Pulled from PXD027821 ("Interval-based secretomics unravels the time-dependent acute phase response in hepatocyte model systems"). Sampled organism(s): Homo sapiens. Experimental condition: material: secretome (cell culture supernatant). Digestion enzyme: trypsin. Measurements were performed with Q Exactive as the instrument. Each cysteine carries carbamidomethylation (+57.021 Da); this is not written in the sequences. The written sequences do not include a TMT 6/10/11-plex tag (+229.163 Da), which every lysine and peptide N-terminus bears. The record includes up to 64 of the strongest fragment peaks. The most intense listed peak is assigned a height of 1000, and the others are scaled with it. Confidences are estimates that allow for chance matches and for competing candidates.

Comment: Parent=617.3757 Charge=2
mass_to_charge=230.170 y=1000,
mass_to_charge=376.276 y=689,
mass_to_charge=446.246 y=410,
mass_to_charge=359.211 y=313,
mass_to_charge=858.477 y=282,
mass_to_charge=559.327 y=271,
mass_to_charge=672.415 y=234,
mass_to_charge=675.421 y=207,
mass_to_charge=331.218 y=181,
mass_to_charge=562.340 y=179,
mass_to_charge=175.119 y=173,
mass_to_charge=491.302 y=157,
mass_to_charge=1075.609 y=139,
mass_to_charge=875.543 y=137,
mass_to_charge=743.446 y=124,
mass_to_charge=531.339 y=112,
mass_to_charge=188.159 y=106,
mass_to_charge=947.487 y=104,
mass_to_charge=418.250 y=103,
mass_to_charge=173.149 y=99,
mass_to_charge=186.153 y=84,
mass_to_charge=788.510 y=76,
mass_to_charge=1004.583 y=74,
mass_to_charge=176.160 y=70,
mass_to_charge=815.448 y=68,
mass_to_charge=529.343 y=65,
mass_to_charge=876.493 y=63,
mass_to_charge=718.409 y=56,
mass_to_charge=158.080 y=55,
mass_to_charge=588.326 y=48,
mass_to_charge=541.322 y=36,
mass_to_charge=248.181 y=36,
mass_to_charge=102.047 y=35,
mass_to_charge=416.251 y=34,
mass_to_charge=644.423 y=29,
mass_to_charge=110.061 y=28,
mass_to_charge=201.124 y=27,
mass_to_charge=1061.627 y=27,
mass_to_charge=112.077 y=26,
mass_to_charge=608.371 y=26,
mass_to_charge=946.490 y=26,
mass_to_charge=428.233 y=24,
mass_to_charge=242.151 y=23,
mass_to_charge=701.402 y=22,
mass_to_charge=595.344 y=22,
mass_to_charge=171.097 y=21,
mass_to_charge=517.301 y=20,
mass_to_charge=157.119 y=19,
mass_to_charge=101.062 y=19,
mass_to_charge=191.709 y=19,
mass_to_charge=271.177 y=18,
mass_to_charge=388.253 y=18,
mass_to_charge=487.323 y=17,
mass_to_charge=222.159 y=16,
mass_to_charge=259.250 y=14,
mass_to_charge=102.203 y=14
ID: ESLIADK
Est. probability: 70%
Runners-up: ESILADK, probability 25%
These differ only by I and L, which have the same mass.
Fragment assignments, assuming the first: internal SL at 201.12; tag ion at 230.17; a1+ at 331.22; b1+ at 359.21; y1+ at 376.28; a2+ at 418.25; b2-H2O+ at 428.23; b2+ at 446.25; y2+ at 491.30; a3+ at 531.34; b3-H2O+ at 541.32; b3+ at 559.33; y3+ at 562.34; prec-H2O++ at 608.37; b4+ at 672.42; y4+ at 675.42; b5+ at 743.45; y5+ at 788.51; b6+ at 858.48; y6+ at 875.54